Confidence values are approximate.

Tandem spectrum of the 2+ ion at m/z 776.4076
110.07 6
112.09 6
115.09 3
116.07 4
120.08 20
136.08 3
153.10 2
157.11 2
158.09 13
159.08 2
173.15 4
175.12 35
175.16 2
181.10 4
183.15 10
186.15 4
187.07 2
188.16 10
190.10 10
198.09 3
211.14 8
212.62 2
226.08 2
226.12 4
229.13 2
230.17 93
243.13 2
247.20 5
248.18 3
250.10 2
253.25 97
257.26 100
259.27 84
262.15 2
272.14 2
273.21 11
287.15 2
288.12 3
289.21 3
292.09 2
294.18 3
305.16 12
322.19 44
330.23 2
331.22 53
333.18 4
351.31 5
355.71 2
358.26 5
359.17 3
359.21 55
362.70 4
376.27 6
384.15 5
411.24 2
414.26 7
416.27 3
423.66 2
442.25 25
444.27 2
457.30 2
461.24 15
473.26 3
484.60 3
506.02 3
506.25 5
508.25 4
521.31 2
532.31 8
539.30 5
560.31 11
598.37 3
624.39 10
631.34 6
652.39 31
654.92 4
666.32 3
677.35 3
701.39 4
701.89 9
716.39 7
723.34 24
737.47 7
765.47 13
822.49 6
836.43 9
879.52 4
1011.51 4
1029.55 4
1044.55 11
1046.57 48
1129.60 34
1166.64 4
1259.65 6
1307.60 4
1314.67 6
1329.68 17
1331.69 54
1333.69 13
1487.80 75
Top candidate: (tmt)-EM(ox)PIIGGTGEFR
Estimated probability: 0.99
Alternative assignments: -
PTMs: a TMT 6/10/11-plex tag on the N-terminus and oxidation on M2; Monoisotopic mass: 1550.7966 Da; Precursor error: +2.6 ppm; Share of listed intensity explained: 43%; Bond coverage: 8 of 11; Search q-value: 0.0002; Source protein: Dirigent protein (KIW84_032295, A0A9D4XSX2); Position in protein: 151-162; Species: Pisum sativum; Neutral mass: 1550.801 Da
Fragment ions:
112.09,imm(R-NH3)
120.08,imm(F)
157.11,y1-H2O
158.09,y1-NH3
175.12,y1
230.17,whole tag
288.12,int TGE
305.16,y2-NH3
322.19,y2
331.22,a1
359.21,b1
442.25,b2-CH4SO
506.25,b2
508.25,y4
539.30,b3-CH4SO
652.39,b4-CH4SO
666.32,y6
716.39,b4
723.34,y7
765.47,b5-CH4SO
822.49,b6-CH4SO
836.43,y8
879.52,b7-CH4SO
1046.57,y10
1129.60,y11-CH4SO

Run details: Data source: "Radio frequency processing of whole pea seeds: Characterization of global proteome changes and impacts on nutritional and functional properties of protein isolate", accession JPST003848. Material from Lathyrus oleraceus subsp. oleraceus was analysed. Sample details: material: seed protein isolate. Protease: trypsin. For these measurements the instrument was Q Exactive.